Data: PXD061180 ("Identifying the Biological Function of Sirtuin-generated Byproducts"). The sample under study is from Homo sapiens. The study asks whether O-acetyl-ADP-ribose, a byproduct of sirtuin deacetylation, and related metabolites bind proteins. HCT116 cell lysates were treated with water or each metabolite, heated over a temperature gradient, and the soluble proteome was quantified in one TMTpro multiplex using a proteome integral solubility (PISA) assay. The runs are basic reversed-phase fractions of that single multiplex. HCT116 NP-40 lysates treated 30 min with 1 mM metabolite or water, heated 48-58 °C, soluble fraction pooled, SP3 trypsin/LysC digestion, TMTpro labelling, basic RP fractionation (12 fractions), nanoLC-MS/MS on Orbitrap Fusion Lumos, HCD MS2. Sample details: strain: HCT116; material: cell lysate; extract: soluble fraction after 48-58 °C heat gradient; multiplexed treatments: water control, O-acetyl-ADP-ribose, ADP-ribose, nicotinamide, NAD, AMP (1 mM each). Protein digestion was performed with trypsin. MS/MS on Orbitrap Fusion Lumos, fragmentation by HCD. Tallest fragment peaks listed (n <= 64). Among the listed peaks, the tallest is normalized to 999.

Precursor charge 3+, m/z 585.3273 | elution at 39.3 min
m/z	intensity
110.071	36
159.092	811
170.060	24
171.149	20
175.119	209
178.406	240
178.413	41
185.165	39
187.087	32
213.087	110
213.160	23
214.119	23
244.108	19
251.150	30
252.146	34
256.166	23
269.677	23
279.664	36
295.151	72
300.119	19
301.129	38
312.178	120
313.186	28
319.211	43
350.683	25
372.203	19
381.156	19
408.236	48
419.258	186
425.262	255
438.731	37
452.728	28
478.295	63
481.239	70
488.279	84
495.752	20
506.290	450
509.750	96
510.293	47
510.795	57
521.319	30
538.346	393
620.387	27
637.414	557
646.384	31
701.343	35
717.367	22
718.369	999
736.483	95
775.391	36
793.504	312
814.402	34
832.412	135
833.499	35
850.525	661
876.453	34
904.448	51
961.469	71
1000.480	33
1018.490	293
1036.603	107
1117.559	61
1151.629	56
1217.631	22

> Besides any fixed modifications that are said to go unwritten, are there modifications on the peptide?
The answer is yes: a TMTpro tag on the N-terminus.

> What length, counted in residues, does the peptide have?
13 amino acid residues.

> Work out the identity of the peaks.
175.12 y1 | 312.18 y2 | 425.26 y3 | 538.35 y4 | 269.68 y4^2+ | 637.41 y5 | 319.21 y5^2+ | 736.48 y6 | 793.50 y7 | 850.53 y8 | 1036.60 y9 | 1151.63 y10 | 419.26 b1 | 506.29 b2 | 718.37 b4 | 904.45 b5 | 961.47 b6 | 1018.49 b7 | 1117.56 b8 | 295.15 y2-17 | 408.24 y3-17 | 521.32 y4-17 | 620.39 y5-17 | 833.50 y8-17 | 510.29 y9-17^2+ | 488.28 b2-18 | 701.34 b4-17 | 1000.48 b7-18 | 478.30 a2 | 876.45 a5 | 185.17 int(VI-28) | 213.09 int(PD) | 213.16 int(VI) | 214.12 int(GGV) | 244.11 int(WG) | 251.15 int(LH) | 256.17 int(GVV) | 300.12 int(SPD) | 301.13 int(WGG) | 313.19 int(GGVV) | 110.07 imm. H | 159.09 imm. W | 510.80 y9-17^2+ iso1

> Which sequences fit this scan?
(tmtpro)-NSPDWGGVVILHR
ID confidence: very strong

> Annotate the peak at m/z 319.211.
The ion at m/z 319.211 is y5^2+, corresponding to the last 5 residues (VILHR), charge 2+.

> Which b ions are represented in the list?
b1, b2, b4, b5, b6, b7 and b8.